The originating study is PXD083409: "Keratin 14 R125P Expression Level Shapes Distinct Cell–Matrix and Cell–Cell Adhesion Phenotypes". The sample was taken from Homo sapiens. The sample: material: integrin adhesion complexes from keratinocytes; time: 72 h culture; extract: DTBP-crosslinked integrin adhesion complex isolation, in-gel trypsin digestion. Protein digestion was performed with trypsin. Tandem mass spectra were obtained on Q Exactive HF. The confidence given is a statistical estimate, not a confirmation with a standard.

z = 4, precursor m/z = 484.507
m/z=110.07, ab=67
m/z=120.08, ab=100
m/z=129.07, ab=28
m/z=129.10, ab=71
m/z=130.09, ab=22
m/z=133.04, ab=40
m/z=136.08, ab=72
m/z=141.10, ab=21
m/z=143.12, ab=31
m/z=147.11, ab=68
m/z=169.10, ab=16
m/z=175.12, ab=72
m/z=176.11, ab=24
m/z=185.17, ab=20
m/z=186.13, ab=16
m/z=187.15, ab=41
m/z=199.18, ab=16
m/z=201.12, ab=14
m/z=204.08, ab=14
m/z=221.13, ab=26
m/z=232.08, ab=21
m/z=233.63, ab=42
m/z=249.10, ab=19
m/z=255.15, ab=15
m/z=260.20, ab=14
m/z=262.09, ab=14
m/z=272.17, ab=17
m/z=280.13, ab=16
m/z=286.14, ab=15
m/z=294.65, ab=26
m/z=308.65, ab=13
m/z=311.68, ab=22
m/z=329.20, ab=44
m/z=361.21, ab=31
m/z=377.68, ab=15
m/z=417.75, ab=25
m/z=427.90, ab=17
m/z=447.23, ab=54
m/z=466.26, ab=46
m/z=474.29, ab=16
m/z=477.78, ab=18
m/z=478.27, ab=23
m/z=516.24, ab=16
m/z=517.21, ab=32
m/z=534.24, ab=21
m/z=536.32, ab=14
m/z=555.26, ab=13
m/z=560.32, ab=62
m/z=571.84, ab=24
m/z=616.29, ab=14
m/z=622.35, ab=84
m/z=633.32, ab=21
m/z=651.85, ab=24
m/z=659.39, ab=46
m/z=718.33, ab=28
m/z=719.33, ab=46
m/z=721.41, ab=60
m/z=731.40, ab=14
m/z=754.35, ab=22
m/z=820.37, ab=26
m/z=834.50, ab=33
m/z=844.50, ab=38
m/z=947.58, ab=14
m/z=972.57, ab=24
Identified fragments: 175.12: y1 +R, 447.23: y4 +GTN, 560.32: y5 +I, 659.39: y6 +V, 844.50: y7 +K(+57.02), 972.57: y8 +Q, 536.32: y9++ +V, 571.84: y10++ +A, 651.85: y11++ +C(+57.02), 534.24: b5, 633.32: b6 +V, 477.78: y8-H2O++, 478.27: y8-NH3++, 249.10: b2-NH3, 516.24: b5-H2O, 517.21: b5-NH3, 308.65: b6-NH3++, 110.07: immonium H, 133.04: immonium C(cam)
Sequences that fit:
1. QHGPNVC(+57.02)AVQK(+57.02)VIGTNR 0.90
Theoretical neutral mass: 1933.9905 Da
Matched intensity: 32%
Measured neutral mass: 1933.999 Da
Residues whose order the peaks leave open: Q1-N5, G14-N16